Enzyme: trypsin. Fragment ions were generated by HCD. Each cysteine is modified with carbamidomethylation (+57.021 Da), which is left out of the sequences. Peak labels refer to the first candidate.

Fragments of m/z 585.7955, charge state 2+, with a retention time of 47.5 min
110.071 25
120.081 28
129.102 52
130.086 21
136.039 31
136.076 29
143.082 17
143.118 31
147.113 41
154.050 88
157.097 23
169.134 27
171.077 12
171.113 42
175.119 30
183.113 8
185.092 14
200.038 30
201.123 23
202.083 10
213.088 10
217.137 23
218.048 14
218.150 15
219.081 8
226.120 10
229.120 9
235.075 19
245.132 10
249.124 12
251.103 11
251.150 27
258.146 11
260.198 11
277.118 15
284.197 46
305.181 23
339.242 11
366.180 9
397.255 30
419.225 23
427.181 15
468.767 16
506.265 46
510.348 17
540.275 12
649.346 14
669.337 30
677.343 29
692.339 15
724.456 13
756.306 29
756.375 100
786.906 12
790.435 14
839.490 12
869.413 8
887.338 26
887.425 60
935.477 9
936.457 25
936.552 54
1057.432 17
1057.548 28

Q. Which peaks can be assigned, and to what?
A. 147.113 y1 +K | 218.150 y2 +A | 305.181 y3 +S | 419.225 y4 +N | 171.113 b2 +LG | 284.197 b3 +L | 129.102 y1-H2O | 130.086 y1-NH3 | 201.123 y2-NH3 | 143.118 a2 | 136.076 immonium Y

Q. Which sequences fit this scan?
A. LGLMSYSNSAK (99%)

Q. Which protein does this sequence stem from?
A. Collagen alpha-5(VI) chain (COL6A5, A8TX70), residues 274 to 284.

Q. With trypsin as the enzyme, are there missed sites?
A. There are none.

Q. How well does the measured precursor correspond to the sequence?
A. The calculated m/z is 585.7948, so the error is +1.2 ppm.

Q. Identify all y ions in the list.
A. y1, y2, y3 and y4.